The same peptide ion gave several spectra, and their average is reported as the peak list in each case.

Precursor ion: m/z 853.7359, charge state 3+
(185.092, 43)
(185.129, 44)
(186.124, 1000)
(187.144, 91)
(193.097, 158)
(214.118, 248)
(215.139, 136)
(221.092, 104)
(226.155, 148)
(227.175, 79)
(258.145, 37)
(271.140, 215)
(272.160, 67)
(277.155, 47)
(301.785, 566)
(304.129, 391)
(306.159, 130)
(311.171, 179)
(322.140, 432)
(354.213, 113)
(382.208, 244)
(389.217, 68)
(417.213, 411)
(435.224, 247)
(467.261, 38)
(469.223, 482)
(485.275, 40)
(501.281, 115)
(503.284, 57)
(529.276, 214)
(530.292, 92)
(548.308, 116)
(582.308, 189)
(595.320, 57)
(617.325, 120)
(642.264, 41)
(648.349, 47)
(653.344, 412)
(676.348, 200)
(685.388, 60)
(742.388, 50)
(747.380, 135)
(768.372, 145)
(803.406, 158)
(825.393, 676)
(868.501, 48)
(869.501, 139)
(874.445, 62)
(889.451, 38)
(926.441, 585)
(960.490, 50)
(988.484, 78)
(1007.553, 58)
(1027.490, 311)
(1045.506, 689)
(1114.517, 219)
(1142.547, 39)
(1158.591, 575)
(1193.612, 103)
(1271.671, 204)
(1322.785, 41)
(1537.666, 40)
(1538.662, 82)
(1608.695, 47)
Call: NVPGVGAFFAGENGN[Methyl]STTGDAIYMR
Probability: 0.99
Mods: methylation on N15; Formula: C111H167N31O37S; Matched intensity: 44%; Backbone bonds with an ion: 16 of 24; Source protein: Catecholate siderophore receptor Fiu (fiu, P75780); Organism: Escherichia coli; Order not shown by the fragments: N1-V2, G4-V5, G6-A7, G11-N15, M24-R25
Labelled peaks: 186.124 is a2, 825.393 is y7, 926.441 is y8, 469.223 is y3, 653.344 is y5, 1027.490 is y9, 214.118 is b2, 382.208 is internal PGVGA, 1114.517 is y10, 529.276 is internal PGVGAF, 582.308 is y4, 311.171 is b3, 768.372 is y6, 306.159 is y2, 595.320 is b7, 742.388 is b8, 960.490 is b10, 889.451 is b9, 467.261 is b5

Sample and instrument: The sample was obtained from Escherichia coli. The spectra were recorded with HCD fragmentation.